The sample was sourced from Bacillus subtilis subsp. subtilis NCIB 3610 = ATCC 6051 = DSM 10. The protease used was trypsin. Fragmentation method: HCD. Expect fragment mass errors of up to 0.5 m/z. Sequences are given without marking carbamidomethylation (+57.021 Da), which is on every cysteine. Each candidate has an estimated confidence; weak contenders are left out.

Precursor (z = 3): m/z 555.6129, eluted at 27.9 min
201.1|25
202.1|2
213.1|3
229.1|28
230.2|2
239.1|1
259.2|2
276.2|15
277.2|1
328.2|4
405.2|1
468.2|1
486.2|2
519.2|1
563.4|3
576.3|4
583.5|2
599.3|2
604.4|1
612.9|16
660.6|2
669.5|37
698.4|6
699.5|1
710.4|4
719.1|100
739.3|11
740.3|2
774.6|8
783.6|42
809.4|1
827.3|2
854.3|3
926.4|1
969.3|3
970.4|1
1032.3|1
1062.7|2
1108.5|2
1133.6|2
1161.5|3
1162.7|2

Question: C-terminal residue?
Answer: Arginine, written R.

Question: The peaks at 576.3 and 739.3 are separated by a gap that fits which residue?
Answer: Subtraction gives 163.0, which matches the residue mass of tyrosine (Y) (163.1).

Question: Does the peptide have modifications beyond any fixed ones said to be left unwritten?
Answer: The answer is no.

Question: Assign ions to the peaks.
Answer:
| m/z | ion |
|---|---|
| 201.1 | a2 |
| 229.1 | b2 |
| 276.2 | y2 |
| 328.2 | b3 |
| 563.4 | y9++ |
| 576.3 | y5 |
| 612.9 | y10++ |
| 669.5 | y11++ |
| 719.1 | y12++ |
| 739.3 | y6 |
| 740.3 | y6 M+1 |
| 783.6 | y13++ |
| 854.3 | y7 |
| 969.3 | y8 |
| 970.4 | y8 M+1 |
| 1108.5 | y9-NH3 |

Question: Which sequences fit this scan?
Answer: VEVIVRDDYGNETR
Certainty: high, 99%
Other contenders: none

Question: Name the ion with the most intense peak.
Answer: What appears at m/z 719.1 is y12++, namely the last 12 residues (VIVRDDYGNETR), charge 2+.